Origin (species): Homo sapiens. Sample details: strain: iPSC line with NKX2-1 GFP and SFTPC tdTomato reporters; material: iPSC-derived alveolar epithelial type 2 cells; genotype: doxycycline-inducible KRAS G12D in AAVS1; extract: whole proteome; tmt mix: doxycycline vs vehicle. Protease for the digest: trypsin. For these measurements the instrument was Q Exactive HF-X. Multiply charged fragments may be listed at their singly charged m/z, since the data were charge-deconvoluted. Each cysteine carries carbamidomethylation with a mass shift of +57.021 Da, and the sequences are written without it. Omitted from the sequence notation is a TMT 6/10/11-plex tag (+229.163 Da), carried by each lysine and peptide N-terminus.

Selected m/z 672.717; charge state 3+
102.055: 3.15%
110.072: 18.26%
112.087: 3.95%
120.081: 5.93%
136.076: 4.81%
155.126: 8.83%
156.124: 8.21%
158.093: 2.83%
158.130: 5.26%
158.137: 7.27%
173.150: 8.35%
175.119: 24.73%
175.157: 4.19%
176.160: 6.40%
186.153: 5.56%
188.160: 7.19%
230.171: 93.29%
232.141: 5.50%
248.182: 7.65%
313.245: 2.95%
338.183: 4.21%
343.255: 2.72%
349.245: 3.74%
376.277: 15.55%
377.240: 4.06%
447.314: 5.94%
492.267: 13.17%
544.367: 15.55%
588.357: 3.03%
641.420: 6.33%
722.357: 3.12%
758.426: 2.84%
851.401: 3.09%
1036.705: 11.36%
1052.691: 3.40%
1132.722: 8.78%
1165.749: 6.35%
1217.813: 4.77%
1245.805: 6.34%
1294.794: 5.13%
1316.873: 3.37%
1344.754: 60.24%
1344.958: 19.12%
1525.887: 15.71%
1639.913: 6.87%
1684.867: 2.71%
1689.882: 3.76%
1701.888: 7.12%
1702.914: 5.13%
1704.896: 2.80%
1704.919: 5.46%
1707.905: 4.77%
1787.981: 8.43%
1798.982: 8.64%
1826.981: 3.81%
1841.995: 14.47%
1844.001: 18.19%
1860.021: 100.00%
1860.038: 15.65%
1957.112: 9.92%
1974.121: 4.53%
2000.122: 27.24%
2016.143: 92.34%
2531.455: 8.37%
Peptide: FDTEEEFKKR (confidence 90%)
Mods: only the fixed ones
Molecular formula: C83[13C]12H149N18[15N]3O26
Intensity explained: 35%
Bonds covered: 6 of 9
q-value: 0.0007
Source protein: Arginine--tRNA ligase, cytoplasmic (RARS1, P54136)
Location: 280-289
Neutral mass: 2015.129 Da
Order not shown by the fragments: T3-E4, F7-K9
Labelled peaks: 102.055 immonium E | 112.087 immonium R-NH3 | 120.081 immonium F | 158.093 y1-NH3 | 175.119 y1 | 230.171 cleaved tag | 349.245 a1 | 377.240 b1 | 492.267 b2 | 722.357 b4 | 851.401 b5 | 1036.705 y4 | 1165.749 y5 | 1294.794 y6 | 1639.913 y9 | 2016.143 prec